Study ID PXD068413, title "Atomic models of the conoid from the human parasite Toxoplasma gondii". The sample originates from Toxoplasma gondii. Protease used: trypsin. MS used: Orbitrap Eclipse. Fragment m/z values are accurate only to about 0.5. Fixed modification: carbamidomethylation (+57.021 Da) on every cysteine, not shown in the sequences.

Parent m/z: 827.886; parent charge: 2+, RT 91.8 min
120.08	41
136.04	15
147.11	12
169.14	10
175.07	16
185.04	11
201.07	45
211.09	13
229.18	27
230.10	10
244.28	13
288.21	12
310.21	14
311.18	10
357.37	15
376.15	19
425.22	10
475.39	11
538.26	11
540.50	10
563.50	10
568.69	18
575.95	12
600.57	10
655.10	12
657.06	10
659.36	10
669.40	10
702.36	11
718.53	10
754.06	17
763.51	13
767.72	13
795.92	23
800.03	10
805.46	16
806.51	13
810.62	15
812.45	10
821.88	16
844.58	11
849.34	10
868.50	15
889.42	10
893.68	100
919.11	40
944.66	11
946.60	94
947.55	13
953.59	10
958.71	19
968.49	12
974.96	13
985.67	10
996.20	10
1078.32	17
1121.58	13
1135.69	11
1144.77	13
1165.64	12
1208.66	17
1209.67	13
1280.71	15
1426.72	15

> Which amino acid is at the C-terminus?
That is lysine (K).

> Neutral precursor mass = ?
1653.757 Da, calculated as (m/z − 1.00728) × 2.

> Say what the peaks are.
120.08,immonium F
136.04,immonium Y
147.11,y1
201.07,a2
211.09,b2-H2O
229.18,b2
310.21,y2
376.15,b3
425.22,y3
538.26,y4
669.40,a6
812.45,y6-NH3
1121.58,y8
1208.66,y9
1209.67,y9 M+1
1426.72,y11

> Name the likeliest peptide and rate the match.
- DIFASYEQYIDYK [0.99]

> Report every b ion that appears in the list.
b2 and b3.

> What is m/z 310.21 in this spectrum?
The annotation at m/z 310.21 is y2, which stands for the last 2 residues (YK), charge 1+.

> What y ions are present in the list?
y1, y2, y3, y4, y8, y9 and y11.

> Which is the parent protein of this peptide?
Uncharacterized protein (TGME49_274120, S8GJQ7), residues 59 to 71.